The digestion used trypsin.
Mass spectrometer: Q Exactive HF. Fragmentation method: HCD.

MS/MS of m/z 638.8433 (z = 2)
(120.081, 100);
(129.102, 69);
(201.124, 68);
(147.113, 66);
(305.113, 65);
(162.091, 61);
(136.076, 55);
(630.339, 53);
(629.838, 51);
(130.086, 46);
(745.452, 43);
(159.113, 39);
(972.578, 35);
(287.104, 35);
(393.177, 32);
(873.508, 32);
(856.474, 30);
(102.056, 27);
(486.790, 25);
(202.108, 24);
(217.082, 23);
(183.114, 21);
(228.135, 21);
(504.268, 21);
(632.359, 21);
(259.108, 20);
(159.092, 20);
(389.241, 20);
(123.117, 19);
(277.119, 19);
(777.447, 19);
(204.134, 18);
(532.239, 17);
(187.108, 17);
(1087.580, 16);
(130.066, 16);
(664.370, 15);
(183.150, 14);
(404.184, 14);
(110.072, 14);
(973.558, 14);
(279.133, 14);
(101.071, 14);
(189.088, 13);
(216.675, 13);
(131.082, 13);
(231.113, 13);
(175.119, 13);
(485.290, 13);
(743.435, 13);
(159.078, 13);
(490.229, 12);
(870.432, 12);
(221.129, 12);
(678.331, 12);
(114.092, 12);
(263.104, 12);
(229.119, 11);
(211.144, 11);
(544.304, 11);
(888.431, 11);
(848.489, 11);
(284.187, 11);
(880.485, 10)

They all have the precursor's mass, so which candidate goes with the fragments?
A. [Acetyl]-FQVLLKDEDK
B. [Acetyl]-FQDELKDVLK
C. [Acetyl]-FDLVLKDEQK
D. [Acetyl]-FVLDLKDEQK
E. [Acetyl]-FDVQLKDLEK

Option: E; peptide: [Acetyl]-FDVQLKDLEK.

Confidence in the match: strong
Fragment matches:
- 120.081: imm. F
- 129.102: y1-H2O
- 201.124: DL-CO internal
- 147.113: y1
- 305.113: b2
- 162.091: a1
- 630.339: prec-NH3^2
- 629.838: prec-H2O^2
- 130.086: y1-NH3
- 745.452: y6
- 972.578: y8
- 287.104: b2-H2O
- 873.508: y7
- 856.474: y7-NH3
- 102.056: imm. E
- 486.790: y8^2
- 228.135: VQ internal
- 504.268: y4
- 632.359: y5
- 389.241: y3
- 277.119: a2
- 532.239: b4
- 1087.580: y9
- 404.184: b3
- 101.071: imm. Q
- 870.432: b7-H2O
- 229.119: DL internal
- 544.304: y9^2
- 888.431: b7